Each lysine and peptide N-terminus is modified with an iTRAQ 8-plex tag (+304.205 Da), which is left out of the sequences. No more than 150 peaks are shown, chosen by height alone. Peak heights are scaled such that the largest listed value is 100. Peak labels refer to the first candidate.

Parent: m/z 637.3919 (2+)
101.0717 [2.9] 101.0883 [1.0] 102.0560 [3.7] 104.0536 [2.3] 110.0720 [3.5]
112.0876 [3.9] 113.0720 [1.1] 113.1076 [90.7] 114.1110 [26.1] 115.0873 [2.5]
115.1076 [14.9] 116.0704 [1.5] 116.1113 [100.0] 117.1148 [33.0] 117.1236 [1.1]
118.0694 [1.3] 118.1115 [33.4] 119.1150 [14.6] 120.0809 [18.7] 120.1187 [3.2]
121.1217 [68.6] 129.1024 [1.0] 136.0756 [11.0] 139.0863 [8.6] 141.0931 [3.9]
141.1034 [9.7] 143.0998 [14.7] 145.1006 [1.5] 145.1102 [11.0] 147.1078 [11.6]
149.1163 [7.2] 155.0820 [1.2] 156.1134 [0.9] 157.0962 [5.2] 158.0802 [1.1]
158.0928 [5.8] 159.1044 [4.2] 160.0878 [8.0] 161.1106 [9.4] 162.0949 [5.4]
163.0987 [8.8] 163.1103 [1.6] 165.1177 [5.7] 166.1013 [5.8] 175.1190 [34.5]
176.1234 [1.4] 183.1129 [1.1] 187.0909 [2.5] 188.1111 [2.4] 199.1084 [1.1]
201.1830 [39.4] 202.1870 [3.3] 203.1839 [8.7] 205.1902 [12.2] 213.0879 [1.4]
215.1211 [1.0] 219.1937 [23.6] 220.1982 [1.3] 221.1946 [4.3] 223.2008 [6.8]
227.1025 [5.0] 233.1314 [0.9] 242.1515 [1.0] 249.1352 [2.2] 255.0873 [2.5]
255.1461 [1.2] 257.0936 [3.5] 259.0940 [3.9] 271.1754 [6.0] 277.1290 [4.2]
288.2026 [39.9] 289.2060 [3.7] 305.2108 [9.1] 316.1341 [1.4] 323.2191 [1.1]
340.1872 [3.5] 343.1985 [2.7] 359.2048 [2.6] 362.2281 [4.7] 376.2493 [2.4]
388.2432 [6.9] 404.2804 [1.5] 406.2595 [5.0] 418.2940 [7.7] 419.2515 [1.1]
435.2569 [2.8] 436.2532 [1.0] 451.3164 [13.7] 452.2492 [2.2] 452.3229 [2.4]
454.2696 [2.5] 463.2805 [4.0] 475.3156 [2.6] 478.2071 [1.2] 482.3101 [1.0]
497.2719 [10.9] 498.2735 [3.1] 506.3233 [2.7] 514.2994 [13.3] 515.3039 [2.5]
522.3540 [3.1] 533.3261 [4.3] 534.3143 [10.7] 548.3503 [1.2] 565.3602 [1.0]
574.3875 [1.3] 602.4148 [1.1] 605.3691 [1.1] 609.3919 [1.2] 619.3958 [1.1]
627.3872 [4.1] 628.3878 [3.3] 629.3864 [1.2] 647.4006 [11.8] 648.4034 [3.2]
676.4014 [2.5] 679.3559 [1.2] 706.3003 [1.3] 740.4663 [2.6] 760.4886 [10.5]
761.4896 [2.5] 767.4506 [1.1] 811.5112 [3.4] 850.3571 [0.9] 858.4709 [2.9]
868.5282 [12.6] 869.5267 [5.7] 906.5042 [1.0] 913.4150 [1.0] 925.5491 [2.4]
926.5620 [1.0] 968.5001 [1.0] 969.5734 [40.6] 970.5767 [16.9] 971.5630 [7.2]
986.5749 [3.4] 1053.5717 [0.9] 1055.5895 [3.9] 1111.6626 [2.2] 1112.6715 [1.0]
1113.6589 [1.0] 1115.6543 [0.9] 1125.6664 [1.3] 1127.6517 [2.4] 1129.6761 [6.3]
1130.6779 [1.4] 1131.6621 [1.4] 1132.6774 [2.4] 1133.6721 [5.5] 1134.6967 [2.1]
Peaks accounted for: 175.12 (y1 +R), 288.20 (y2 +L), 514.30 (y4 +PE), 627.39 (y5 +I), 740.47 (y6 +I), 811.51 (y7 +A), 868.53 (y8 +G), 406.26 (b1 +T), 463.28 (b2 +G), 534.31 (b3 +A), 647.40 (b4 +I), 760.49 (b5 +I), 986.57 (b7 +PE), 158.09 (y1-NH3), 271.18 (y2-NH3), 497.27 (y4-NH3), 249.14 (y4-NH3^2), 362.23 (y6-NH3^2), 506.32 (a3), 242.15 (internal-GAI), 340.19 (internal-IPE), 102.06 (immonium E), 112.09 (immonium R-NH3), 305.21 (whole tag), 113.11 (reporter ion), 114.11 (reporter ion), 115.11 (reporter ion), 116.11 (reporter ion), 117.11 (reporter ion), 118.11 (reporter ion), 119.12 (reporter ion), 120.12 (reporter ion), 121.12 (reporter ion), 176.12 (y1+i), 289.21 (y2+i), 498.27 (y4-NH3+i), 515.30 (y4+i), 628.39 (y5+i), 629.39 (y5+2i), 648.40 (b4+i), 761.49 (b5+i), 869.53 (y8+i)
Likeliest peptide: TGAIIPELR [99%]
Monoisotopic mass: 1272.7708 Da | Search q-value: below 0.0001 | Protein: 5'-nucleotidase domain containing 3 (A0A3Q1HPE4) | Position in protein: 428-436

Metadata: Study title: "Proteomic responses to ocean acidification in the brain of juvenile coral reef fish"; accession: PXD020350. The sample was prepared from Acanthochromis polyacanthus. Sample details: material: whole brain; time: juvenile, 5 weeks old; extract: protein, tryptic peptides, SCX fractionated; mixed channels: control and elevated CO2 (short-term, long-term, inter-generational) for sensitive and tolerant parental phenotypes. Enzyme: trypsin. The instrument in this experiment was Q Exactive HF.